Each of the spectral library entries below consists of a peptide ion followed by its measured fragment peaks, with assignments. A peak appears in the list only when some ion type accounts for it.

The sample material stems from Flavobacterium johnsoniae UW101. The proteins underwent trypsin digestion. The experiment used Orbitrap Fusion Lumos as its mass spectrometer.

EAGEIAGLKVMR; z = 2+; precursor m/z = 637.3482
159.075	2	internal GE-CO
173.091	10	a2
175.118	11	y1
183.076	13	b2-H2O
187.070	28	internal GE
201.086	7	b2
240.097	2	b3-H2O
258.108	9	b3
299.206	3	internal GLK
300.154	8	internal GEI
352.217	3	y6++
359.154	4	a4
369.139	16	b4-H2O
371.190	5	internal AGEI
387.151	17	b4
387.735	11	y7++
405.227	6	y3
444.277	14	y8++
482.222	3	b5-H2O
500.231	3	b5
533.321	11	y4
537.309	21	y10++
572.828	10	y11++
628.345	15	p-H2O++
646.404	6	y5
703.426	49	y6
774.462	100	y7
887.545	35	y8
1016.587	5	y9
1017.591	6	y9 isotope
1073.608	21	y10
Match confidence: 99%

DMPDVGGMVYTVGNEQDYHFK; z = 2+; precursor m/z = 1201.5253
185.092	6	internal PD-CO
213.087	89	internal PD
219.080	15	a2
246.090	6	internal GGM
247.075	15	b2
257.140	6	internal HF-CO
285.135	14	internal HF
294.181	15	y2
301.129	11	internal YH
312.155	46	internal PDV
344.128	6	b3
345.159	17	internal VGGM
369.177	13	internal PDVG
416.157	7	internal DYH
426.198	10	internal PDVGG
431.240	33	y3
443.196	4	internal MPDV
459.154	9	b4
557.239	30	internal PDVGGM
594.303	37	y4
654.256	5	b7-H2O
672.266	15	b7
709.331	14	y5
791.375	5	y13-H2O++
803.308	10	b8
819.372	10	y6-H2O
820.362	8	y6-NH3
837.388	15	y6
948.426	6	y7-H2O
966.430	11	y7
1063.453	5	y8-NH3
1078.485	7	y19++
1078.990	11	y19++ isotope
1080.473	13	y8
1119.487	6	y9-H2O
1120.473	9	y9-NH3
1137.494	100	y9
1218.556	4	y10-H2O
1219.545	6	y10-NH3
1236.562	34	y10
1319.599	6	y11-H2O
1337.609	67	y11
1482.660	10	y12-H2O
1483.653	12	y12-NH3
1500.672	69	y12
1599.738	25	y13
1730.776	6	y14
1787.805	11	y15
1827.795	6	y16-NH3
1844.822	28	y16
Match confidence: 99%

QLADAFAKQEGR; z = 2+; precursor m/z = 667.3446
120.080	5	imm. F
175.119	10	y1
214.154	28	a2
224.139	13	b2-H2O
232.140	17	y2
242.149	14	b2
296.159	9	b3-NH3
410.203	9	b4-H2O
411.187	26	b4-NH3
453.741	14	y8++
482.224	13	b5-NH3
489.240	14	y4
502.743	9	y9-NH3++
617.335	25	y5
658.337	57	p-H2O++
658.836	100	p-NH3++
688.373	44	y6
835.439	32	y7
906.477	30	y8
1021.508	34	y9
1092.539	64	y10
Match confidence: 99%

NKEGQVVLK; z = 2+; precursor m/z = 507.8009
101.071	7	imm. Q
129.102	100	y1-H2O
130.086	17	y1-NH3
147.112	32	y1
226.119	23	b2-NH3
243.145	19	b2
260.197	32	y2
372.187	13	b3
414.199	15	internal EGQV
450.778	24	y8++
499.289	21	p-NH3++
639.305	15	b6-NH3
643.414	48	y6
656.336	21	b6
754.444	19	y7-H2O
772.455	75	y7
Match confidence: 99%

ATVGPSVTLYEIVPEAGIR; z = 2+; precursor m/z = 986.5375
155.081	8	b2-H2O
173.091	6	b2
175.118	15	y1
224.102	10	internal GPS-H2O
242.113	11	internal GPS
254.148	9	b3-H2O
258.145	7	internal TVG
416.261	27	y4
625.329	13	y6-NH3
642.356	71	y6
741.424	36	y7
854.507	44	y8
983.549	45	y9
1146.613	97	y10
1259.695	36	y11
1360.744	100	y12
1459.810	14	y13
1546.852	9	y14
1643.896	11	y15
1644.902	16	y15 isotope
1700.917	14	y16
Match confidence: 99%